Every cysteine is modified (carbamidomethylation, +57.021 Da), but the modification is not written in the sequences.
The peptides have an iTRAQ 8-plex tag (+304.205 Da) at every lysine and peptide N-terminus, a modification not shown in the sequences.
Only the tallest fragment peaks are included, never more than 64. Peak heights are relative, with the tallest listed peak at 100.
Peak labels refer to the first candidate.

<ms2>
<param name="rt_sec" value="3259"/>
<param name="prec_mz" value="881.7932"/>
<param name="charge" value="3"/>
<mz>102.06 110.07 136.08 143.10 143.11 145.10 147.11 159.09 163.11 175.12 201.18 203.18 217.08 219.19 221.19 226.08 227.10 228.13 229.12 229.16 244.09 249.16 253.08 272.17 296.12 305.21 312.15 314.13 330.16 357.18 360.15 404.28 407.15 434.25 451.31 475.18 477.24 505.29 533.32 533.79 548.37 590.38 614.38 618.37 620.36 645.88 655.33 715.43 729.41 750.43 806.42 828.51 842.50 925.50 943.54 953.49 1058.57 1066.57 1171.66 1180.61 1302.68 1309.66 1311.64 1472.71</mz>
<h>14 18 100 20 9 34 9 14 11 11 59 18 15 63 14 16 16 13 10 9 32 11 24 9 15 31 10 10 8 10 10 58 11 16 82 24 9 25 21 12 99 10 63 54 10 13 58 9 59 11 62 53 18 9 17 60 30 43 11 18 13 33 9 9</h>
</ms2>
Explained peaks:
m/z 451.31: y(1)
m/z 614.38: y(2)
m/z 729.41: y(3)
m/z 842.50: y(4)
m/z 943.54: y(5)
m/z 1058.57: y(6)
m/z 1171.66: y(7)
m/z 404.28: b(1)
m/z 533.32: b(2)
m/z 620.36: b(3)
m/z 806.42: b(5)
m/z 953.49: b(6)
m/z 1066.57: b(7)
m/z 1180.61: b(8)
m/z 1309.66: b(9)
m/z 1472.71: b(10)
m/z 925.50: a(6)
m/z 217.08: ES internal
m/z 226.08: NE-H2O internal
m/z 228.13: LN internal
m/z 229.12: ID internal
m/z 244.09: NE internal
m/z 312.15: IDT-H2O internal
m/z 330.16: IDT internal
m/z 357.18: LNE internal
m/z 407.15: NEY internal
m/z 102.06: immonium E
m/z 136.08: immonium Y
Candidate sequences:
1. VESGEFLNEYIDTLDYK, probability 99%
Molecular formula: C106[13C]14H183N25[15N]2O39; Precursor error: +0.0 ppm; Explained intensity: 50%; Backbone bonds with an ion: 15 of 16; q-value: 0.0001; Taxon: Penaeus vannamei; Termini: one end was not made by the enzyme

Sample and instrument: This sample is of Penaeus vannamei origin. Conditions of this sample: material: hepatopancreas; treatment: white spot syndrome virus infection; time: 12 h post infection. Proteolysis was carried out with trypsin. Instrument of acquisition: Q Exactive HF.